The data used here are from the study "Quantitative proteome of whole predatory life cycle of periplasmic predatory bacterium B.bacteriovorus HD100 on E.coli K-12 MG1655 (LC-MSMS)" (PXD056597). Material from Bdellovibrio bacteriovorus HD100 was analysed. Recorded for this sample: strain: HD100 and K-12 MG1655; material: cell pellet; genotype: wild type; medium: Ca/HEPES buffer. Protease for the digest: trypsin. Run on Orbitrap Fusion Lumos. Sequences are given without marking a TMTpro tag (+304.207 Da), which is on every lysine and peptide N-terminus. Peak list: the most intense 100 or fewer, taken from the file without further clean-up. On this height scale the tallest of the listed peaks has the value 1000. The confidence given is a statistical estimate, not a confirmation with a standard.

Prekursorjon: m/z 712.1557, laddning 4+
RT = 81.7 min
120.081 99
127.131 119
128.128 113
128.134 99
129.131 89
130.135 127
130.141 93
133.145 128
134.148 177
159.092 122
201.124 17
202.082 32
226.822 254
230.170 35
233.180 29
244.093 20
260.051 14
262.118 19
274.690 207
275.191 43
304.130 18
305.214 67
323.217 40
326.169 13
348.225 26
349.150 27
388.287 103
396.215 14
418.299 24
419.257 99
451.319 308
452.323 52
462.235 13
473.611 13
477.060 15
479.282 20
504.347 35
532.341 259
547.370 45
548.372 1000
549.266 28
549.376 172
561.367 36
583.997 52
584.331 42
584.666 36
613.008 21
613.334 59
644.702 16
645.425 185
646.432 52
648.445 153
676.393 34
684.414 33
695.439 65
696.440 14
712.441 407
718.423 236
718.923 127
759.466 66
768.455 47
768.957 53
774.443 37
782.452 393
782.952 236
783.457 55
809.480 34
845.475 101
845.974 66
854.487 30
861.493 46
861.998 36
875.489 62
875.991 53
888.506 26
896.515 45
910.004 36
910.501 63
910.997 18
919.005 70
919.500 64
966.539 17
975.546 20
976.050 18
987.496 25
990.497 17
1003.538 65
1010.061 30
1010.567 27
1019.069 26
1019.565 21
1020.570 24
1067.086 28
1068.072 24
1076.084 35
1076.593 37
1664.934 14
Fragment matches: Imm-F (120.081), reporter ion (127.131), reporter ion (128.128), reporter ion (128.134), reporter ion (129.131), reporter ion (130.135), reporter ion (130.141), reporter ion (133.145), reporter ion (134.148), Imm-W (159.092), int SL (201.124), int SN (202.082), int NE (244.093), int NF (262.118), y(2) 2+ (274.690), y(2) 2+ isotope (275.191), tag ion (305.214), y(3) 2+ (348.225), int SNF (349.150), b(1) (419.257), y(1) (451.319), y(1) isotope (452.323), int LSNF (462.235), a(2) (504.347), b(2) (532.341), y(2) (548.372), y(2) isotope (549.376), int KQ (561.367), b(3) (645.425), b(3) isotope (646.432), int DKQ (676.393), y(3) (695.439), y(3) isotope (696.440), b(7) 2+ (718.423), b(7) 2+ isotope (718.923), b(4) (759.466), b(8) 2+ (782.452), b(8) 2+ isotope (782.952), b(8) 2+ 2nd isotope (783.457), y(4) (809.480), b(9) 2+ (875.489), b(9) 2+ isotope (875.991), b(5) (888.506), y(5) (896.515), b(10)-H2O 2+ (910.004), b(10)-NH3 2+ (910.501), b(10)-NH3 2+ isotope (910.997), b(10) 2+ (919.005), b(10) 2+ isotope (919.500), b(11)-H2O 2+ (966.539), b(11) 2+ (975.546), b(11) 2+ isotope (976.050), b(6) (1003.538), b(12)-H2O 2+ (1010.061), b(12)-H2O 2+ isotope (1010.567), b(12) 2+ (1019.069), b(12) 2+ isotope (1019.565), b(13)-H2O 2+ (1067.086), b(13) 2+ (1076.084), b(13) 2+ isotope (1076.593)
Call: NLLNEDKQWSLSNFPK, 0.99
PTMs: only the fixed ones; Monoisotopic mass: 2844.5956 Da; Precursor mass error: -0.7 ppm; Matched intensity: 74%; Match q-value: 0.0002; Protein match: Outer membrane protein beta-barrel domain-containing protein (Bd0100, Q6MRI0); Protein positions: 68-83; Taxon: Bdellovibrio bacteriovorus; Observed mass: 2844.594 Da; Order taken from the database: none